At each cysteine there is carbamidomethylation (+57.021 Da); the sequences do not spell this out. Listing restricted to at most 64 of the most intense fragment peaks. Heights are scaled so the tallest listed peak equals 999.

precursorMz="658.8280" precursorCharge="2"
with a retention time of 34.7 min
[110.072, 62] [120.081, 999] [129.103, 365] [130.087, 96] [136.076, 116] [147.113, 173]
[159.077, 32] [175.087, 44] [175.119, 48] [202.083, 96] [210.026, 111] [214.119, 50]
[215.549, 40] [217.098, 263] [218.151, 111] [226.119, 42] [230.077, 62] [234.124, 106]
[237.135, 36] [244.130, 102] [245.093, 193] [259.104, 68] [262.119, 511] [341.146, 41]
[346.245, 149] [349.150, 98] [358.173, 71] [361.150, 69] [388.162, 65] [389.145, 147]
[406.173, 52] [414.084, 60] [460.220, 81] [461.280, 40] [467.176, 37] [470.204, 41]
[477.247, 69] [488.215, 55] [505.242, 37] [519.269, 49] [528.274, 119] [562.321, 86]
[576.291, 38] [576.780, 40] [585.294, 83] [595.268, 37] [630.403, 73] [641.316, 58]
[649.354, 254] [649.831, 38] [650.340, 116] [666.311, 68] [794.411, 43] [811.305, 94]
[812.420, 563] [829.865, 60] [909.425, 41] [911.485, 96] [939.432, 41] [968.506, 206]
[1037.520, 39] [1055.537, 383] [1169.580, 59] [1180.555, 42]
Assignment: FNSGVYSTDKAK
How sure: confident
Precursor mass error: +0.5 ppm | Cleavages seen: 10 of 11 | Species: Ectocarpus siliculosus | Cleavage: one end was not made by the enzyme
Explained peaks: immonium F 120.081 | y1-H2O+ 129.103 | y1-NH3+ 130.087 | immonium Y 136.076 | y1+ 147.113 | NS internal 202.083 | y2+ 218.151 | a2+ 234.124 | DK internal 244.130 | b2-NH3+ 245.093 | NSG internal 259.104 | b2+ 262.119 | y3+ 346.245 | b3+ 349.150 | NSGV internal 358.173 | b4-H2O+ 388.162 | b4-NH3+ 389.145 | b4+ 406.173 | YSTD internal 467.176 | a5+ 477.247 | b5-NH3+ 488.215 | b5+ 505.242 | y10-H2O++ 519.269 | y10++ 528.274 | y5+ 562.321 | y11-H2O++ 576.291 | y11++ 585.294 | y6+ 649.354 | y7-H2O+ 794.411 | y7+ 812.420 | y8+ 911.485 | y9+ 968.506 | y10-H2O+ 1037.520 | y10+ 1055.537 | y11+ 1169.580

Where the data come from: The sample was sourced from Ectocarpus siliculosus. Conditions of this sample: strain: Ec32; material: histones from isolated nuclei; extract: acid-extracted histones, SDS-PAGE gel band, protease digest. Proteolysis: trypsin. Instrument: Q Exactive HF-X; fragmentation: HCD.